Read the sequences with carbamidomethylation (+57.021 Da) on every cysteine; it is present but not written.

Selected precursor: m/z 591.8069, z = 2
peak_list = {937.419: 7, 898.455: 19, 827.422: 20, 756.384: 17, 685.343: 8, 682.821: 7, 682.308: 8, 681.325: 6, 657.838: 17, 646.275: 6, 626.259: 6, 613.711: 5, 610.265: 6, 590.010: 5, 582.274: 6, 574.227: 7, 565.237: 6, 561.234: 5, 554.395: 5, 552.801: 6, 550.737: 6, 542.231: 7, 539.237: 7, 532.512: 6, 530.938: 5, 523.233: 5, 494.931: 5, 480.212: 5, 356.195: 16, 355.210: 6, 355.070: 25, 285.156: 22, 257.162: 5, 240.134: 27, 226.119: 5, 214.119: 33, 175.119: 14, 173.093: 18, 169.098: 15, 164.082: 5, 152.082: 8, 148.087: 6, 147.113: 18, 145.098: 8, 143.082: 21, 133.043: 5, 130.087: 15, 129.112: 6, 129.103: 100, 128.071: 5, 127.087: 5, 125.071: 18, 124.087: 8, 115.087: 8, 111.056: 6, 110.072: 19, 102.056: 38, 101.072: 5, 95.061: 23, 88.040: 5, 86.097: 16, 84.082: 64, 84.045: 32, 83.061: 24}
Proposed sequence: AAAAAAAAQMHAK (near certain)
Modified residues: none; Chemical formula: C49H83N17O15S; Calculated mass: 1181.5975 Da; Explained intensity: 51%; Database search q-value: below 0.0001; From protein: Microtubule cross-linking factor 3 (MTCL3, Q5TF21); Position in protein: 269-281; Protein's organism: Homo sapiens; Neutral mass: 1181.599 Da; Residues the ladder does not order: A8-M10, H11-A12
Ions assigned:
147.113  y1 +K
355.210  y3 +HA
685.343  y6 +AQM
756.384  y7 +A
827.422  y8 +A
898.455  y9 +A
143.082  b2 +AA
214.119  b3 +A
285.156  b4 +A
356.195  b5 +A
129.103  y1-H2O
130.087  y1-NH3
125.071  b2-H2O
115.087  a2
257.162  a4
84.045  imm(Q-NH3)
84.082  imm(K-NH3)
101.072  imm(Q)
110.072  imm(H)

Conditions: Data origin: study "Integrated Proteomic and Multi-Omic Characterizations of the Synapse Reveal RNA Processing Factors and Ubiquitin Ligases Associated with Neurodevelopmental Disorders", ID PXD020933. The study covers Homo sapiens and Mus musculus. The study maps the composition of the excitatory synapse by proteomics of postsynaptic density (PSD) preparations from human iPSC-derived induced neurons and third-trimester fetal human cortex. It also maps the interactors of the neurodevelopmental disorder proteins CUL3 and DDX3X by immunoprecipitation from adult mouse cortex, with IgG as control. Sample conditions: strain: hiPSC-derived induced neurons; material: induced neurons; time: 3 weeks; extract: postsynaptic density fraction. Proteolysis was carried out with trypsin. Tandem mass spectra were obtained on Q Exactive by means of HCD fragmentation.